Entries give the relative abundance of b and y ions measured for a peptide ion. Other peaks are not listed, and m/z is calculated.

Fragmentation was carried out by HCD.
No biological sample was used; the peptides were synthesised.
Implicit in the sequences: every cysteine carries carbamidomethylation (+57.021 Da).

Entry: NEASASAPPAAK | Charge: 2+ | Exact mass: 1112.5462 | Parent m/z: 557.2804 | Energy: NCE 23
Peak m/z, height, Annotation
218.150, 0.086, y2
244.093, 1.000, b2
315.130, 0.597, b3
402.162, 0.229, b4
473.199, 0.121, b5
483.293, 0.529, y5
554.330, 0.284, y6
631.268, 0.100, b7
641.362, 0.602, y7
712.399, 0.340, y8
799.431, 0.873, y9
870.468, 0.786, y10

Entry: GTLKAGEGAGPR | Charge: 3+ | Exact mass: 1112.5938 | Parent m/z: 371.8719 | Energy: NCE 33
Peak m/z, height, Annotation
136.589, 0.101, y2^2
159.076, 0.201, b2
175.119, 0.532, y1
200.619, 0.052, y4^2
272.172, 0.285, y2
329.193, 1.000, y3
400.230, 0.281, y4
421.722, 0.217, b10^2
421.728, 0.217, y9^2
457.252, 0.578, y5
471.293, 0.136, b5
643.316, 0.340, y7
714.353, 0.866, y8

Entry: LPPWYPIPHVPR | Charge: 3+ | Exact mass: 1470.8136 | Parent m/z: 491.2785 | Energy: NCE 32
Peak m/z, height, Annotation
175.119, 0.037, y1
211.144, 0.225, b2
254.653, 0.072, y4^2
272.172, 0.154, y2
303.180, 0.562, y5^2
308.197, 0.015, b3
359.722, 0.010, y6^2
371.240, 0.143, y3
408.248, 0.112, y7^2
489.780, 0.164, y8^2
494.276, 0.013, b4
508.299, 0.159, y4
582.819, 0.032, y9^2
605.352, 0.958, y5
631.346, 0.152, y10^2
657.340, 0.169, b5
679.872, 0.091, y11^2
754.392, 0.161, b6
815.489, 1.000, y7
867.476, 0.009, b7
978.552, 0.394, y8
1164.631, 0.046, y9

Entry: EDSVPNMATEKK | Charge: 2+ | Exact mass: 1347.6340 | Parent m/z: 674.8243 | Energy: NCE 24
Peak m/z, height, Annotation
147.113, 0.019, y1
245.077, 0.033, b2
275.208, 0.034, y2
332.109, 0.146, b3
404.250, 0.006, y3
431.177, 0.071, b4
459.739, 0.179, y8^2
505.298, 0.021, y4
509.273, 0.025, y9^2
552.790, 0.103, y10^2
576.335, 0.026, y5
610.303, 0.036, y11^2
707.376, 0.014, y6
821.419, 0.025, y7
918.471, 1.000, y8
1017.540, 0.027, y9
1074.441, 0.011, b10
1104.572, 0.044, y10
1202.536, 0.004, b11